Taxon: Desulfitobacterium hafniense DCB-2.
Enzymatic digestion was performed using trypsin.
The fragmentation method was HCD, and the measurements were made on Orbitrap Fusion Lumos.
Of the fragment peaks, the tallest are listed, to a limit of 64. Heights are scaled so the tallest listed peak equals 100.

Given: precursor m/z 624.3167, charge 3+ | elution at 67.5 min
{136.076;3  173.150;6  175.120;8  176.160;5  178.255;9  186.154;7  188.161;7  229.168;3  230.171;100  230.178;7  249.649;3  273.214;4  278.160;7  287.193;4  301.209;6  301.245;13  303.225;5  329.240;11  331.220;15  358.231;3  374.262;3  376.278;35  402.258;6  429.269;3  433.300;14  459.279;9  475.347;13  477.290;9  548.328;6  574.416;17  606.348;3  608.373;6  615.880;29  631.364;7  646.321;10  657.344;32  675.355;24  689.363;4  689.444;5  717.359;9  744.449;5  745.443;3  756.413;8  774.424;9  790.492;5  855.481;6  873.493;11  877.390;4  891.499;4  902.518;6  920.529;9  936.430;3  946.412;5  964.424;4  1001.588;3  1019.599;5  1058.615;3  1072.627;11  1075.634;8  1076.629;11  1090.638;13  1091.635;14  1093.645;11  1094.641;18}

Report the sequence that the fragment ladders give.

Precursor at m/z 624.3167 and 3+, hence neutral mass 1869.928 Da.

y series, C-terminal end first, starting from the mass of water plus a proton (19.018):
y1 376.278: +357.260 = K(+229.16)
y2 433.300: +57.022 = G
y3 548.328: +115.028 = D
Step from the final y ion to the whole peptide (MH+): 1322.61 = a gap, not read here

b ions: N-terminus first, starting mass one proton (1.007):
b1 301.209: +300.202 = A with the terminal +229.16
b2 429.269: +128.060 = Q
b4 646.321: +217.052 = a gap that may be C(+57.02) + G (this step gives no order)
b5 717.359: +71.038 = A
b6 877.390: +160.031 = C(+57.02)
b7 964.424: +87.034 = S

Between the cleavages of b 964.424 and y 548.328, by the precursor mass: 359.19 = a gap, not read here

Together the steps give [+229.1629]-AQ{217.052}AC[+57.0215]S{359.19}DGK[+229.1629], with each open stretch written as its mass.

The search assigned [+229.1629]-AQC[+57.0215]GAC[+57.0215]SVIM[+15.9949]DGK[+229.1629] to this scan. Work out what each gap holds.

- C[+57.0215]G: calculated 217.052, observed 217.052
- VIM[+15.9949]: calculated 359.188, observed 359.19
Peptide mass: 1869.915 Da (calculated).

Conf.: near certain
Marked peaks:
| m/z | ion |
|---|---|
| 230.171 | tag ion |
| 376.278 | y1 |
| 433.300 | y2 |
| 646.321 | b4 |
| 717.359 | b5 |
| 631.364 | y4-64 |
| 548.328 | y3 |
| 301.209 | b1 |
| 744.449 | y5-64 |
| 946.412 | b7-18 |
| 273.214 | a1 |
| 877.390 | b6 |
| 964.424 | b7 |
| 689.363 | a5 |
| 429.269 | b2 |
| 936.430 | a7 |